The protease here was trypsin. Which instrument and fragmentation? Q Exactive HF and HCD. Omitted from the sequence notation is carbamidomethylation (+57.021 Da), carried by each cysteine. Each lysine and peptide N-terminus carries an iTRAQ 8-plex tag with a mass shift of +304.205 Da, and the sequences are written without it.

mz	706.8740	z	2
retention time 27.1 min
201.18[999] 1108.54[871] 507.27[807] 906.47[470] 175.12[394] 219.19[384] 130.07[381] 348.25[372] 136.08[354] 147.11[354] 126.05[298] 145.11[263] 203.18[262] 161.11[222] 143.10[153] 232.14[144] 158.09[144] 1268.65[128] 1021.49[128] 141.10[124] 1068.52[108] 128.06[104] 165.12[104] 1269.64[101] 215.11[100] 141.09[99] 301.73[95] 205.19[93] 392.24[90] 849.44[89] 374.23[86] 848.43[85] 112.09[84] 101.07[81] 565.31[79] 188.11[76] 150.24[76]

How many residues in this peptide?
10 amino acid residues.

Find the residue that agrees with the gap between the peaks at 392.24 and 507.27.
A difference of 115.03 is observed; it matches aspartate (D), residue mass 115.03.

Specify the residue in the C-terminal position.
Arginine, written R.

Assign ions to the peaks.
507.27 b2
906.47 y8
175.12 y1
136.08 Imm-Y
232.14 y2
158.09 y1-17
1021.49 y9
1068.52 b7
215.11 y2-17
392.24 b1
849.44 b5 13C
848.43 b5
112.09 Imm-R-17
101.07 Imm-Q
565.31 y5

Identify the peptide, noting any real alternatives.
SDVQNYGIGR - near certain, 99%

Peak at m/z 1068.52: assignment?
m/z 1068.52 is identified as b7, representing the first 7 residues (SDVQNYG), charge 1+.

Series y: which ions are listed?
y1, y2, y5, y8 and y9.

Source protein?
Cytosol aminopeptidase (S-Lap1, Q9VSM6), residues 477 to 486; the same sequence is also encoded elsewhere (other genes: 1).